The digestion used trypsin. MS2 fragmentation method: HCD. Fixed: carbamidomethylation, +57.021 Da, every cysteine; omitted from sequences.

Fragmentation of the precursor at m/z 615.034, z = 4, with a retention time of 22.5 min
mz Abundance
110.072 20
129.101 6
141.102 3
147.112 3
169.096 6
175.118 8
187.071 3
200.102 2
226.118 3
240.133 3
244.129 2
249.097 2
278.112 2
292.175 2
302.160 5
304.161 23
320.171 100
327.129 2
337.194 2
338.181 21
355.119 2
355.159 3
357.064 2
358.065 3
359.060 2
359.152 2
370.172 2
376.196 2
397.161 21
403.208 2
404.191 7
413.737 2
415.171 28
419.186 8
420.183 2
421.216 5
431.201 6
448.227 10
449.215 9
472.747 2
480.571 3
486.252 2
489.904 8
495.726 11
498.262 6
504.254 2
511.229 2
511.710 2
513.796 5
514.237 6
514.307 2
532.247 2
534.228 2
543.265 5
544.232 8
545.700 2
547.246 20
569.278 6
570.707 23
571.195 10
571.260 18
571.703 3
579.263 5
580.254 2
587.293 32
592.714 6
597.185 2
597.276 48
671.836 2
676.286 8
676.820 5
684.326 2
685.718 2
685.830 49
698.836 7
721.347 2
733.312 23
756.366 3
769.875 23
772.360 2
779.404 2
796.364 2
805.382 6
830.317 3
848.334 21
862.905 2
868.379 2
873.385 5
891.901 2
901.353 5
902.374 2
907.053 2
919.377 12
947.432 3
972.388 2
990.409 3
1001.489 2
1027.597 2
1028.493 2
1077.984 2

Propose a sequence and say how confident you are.
#1 DKDKEAGEKPSGGAPAADGEQDER 99%

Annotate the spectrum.
  175.118 y1 +R
  304.161 y2 +E
  419.186 y3 +D
  547.246 y4 +Q
  676.286 y5 +E
  733.312 y6 +G
  848.334 y7 +D
  919.377 y8 +A
  990.409 y9 +A
  544.232 y10++ +P
  244.129 b2 +DK
  359.152 b3 +D
  873.385 b8
  1001.489 b9 +K
  685.830 b14++
  489.904 b15+++ +P
  769.875 b16++ +A
  805.382 b17++ +A
  862.905 b18++ +D
  830.317 y7-H2O
  901.353 y8-H2O
  972.388 y9-H2O
  226.118 b2-H2O
  676.820 b14-H2O++
  947.432 b20-NH3++
  240.133 internal APA
  355.159 internal PAAD
  370.172 internal PSGGA